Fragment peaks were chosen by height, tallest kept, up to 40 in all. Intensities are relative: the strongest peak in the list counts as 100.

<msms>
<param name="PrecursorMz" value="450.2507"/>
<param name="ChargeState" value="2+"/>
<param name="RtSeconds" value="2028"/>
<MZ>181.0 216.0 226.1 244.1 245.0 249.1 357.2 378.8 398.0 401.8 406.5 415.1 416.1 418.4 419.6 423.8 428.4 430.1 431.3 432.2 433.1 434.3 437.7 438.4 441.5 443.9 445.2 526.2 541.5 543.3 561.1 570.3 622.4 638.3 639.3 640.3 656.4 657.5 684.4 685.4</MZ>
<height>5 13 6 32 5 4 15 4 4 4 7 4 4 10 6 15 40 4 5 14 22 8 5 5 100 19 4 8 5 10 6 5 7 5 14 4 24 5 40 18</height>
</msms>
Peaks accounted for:
* 244.1 = y2 +PK
* 357.2 = y3 +L
* 570.3 = y5 +NV
* 684.4 = y6 +N
* 216.0 = b2 +SQ
* 543.3 = b5 +NNV
* 656.4 = b6 +L
* 226.1 = y2-H2O
* 526.2 = b5-NH3
* 638.3 = b6-H2O
* 639.3 = b6-NH3
* 416.1 = a4
* 441.5 = p-H2O(2+)
* 640.3 = b6-NH3 M+1
* 657.5 = b6 M+1
* 685.4 = y6 M+1
Possible peptides:
1) SQNNVLPK | confident
Elemental formula: C38H66N12O13; Backbone bonds with an ion: 4 of 7; Neutral mass: 898.487 Da

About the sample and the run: Derived from Homo sapiens. The protease used was trypsin. Peptides were fragmented with CID and the spectra were recorded on LTQ Orbitrap Velos. MS2 resolution: low (0.5 m/z tolerance).